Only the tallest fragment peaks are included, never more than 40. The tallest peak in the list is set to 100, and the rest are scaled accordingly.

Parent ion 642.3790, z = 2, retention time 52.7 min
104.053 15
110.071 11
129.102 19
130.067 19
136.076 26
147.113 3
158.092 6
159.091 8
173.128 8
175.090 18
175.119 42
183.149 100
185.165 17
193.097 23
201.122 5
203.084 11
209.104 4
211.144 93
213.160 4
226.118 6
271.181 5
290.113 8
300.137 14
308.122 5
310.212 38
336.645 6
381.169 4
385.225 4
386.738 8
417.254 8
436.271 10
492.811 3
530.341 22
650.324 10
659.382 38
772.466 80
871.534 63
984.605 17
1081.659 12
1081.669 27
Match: MAPLVLELNKR (99%)
Elemental formula: C57H102N16O15S; Mass error: +0.2 ppm; Intensity explained: 75%; Backbone bonds with an ion: 8 of 10; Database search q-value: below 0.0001; Protein match: UDP-N-acetylglucosamine 2-epimerase (non-hydrolyzing) (BG04_3438, A0A0B6AKQ8); Organism: Priestia megaterium
Peak annotations: 104.05 (imm M); 158.09 (y1-NH3); 175.09 (a2); 175.12 (y1); 183.15 (PL-CO internal); 185.17 (LV-CO internal); 203.08 (b2); 211.14 (PL internal); 213.16 (LV internal); 300.14 (b3); 310.21 (PLV internal); 386.74 (y6^2); 417.25 (y3); 436.27 (y7^2); 492.81 (y8^2); 530.34 (y4); 659.38 (y5); 772.47 (y6); 871.53 (y7); 1081.67 (y9)

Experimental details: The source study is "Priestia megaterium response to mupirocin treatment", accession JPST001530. The sample was obtained from Priestia megaterium NBRC 15308 = ATCC 14581. The sample: strain: NBRC 15308 (ATCC 14581). Digestion of the proteins employed trypsin. Source instrument: Q Exactive.